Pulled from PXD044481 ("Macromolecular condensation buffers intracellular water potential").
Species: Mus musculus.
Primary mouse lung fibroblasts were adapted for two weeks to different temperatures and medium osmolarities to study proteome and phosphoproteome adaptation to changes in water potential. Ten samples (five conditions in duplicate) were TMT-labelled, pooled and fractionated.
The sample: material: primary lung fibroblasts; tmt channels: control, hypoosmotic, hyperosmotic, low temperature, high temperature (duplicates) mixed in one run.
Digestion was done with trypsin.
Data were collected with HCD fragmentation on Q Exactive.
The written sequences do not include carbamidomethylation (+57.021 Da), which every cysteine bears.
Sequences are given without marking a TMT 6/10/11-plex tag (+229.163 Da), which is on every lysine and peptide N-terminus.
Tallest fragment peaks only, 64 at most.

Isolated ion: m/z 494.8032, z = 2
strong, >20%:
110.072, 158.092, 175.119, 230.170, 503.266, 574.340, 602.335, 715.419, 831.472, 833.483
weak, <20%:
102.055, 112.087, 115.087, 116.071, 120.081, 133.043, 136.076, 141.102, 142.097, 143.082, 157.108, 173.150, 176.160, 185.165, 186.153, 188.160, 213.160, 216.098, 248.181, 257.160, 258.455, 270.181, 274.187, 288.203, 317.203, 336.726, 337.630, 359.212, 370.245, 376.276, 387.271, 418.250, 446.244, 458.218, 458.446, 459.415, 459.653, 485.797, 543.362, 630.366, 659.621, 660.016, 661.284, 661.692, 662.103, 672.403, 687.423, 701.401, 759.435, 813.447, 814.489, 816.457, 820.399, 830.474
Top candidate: SEGVLVR 0.95
Modifications: only the fixed ones
Chemical formula: C40[13C]4H78N11[15N]O13
Theoretical neutral mass: 987.5916 Da
Precursor error: +0.3 ppm
Bond coverage: 6 of 6
Order not fixed by the main ion series: none
Assignments: 102.055 imm. E, 112.087 imm. R-NH3, 157.108 y1-H2O+, 158.092 y1-NH3+, 175.119 y1+, 185.165 int VL-CO, 213.160 int VL, 230.170 cleaved tag, 257.160 y2-NH3+, 270.181 int GVL, 274.187 y2+, 317.203 b1+, 370.245 y3-NH3+, 387.271 y3+, 418.250 a2+, 446.244 b2+, 485.797 parent-H2O++, 503.266 b3+, 543.362 y5+, 574.340 a4+, 602.335 b4+, 672.403 y6+, 687.423 a5+, 715.419 b5+, 814.489 b6+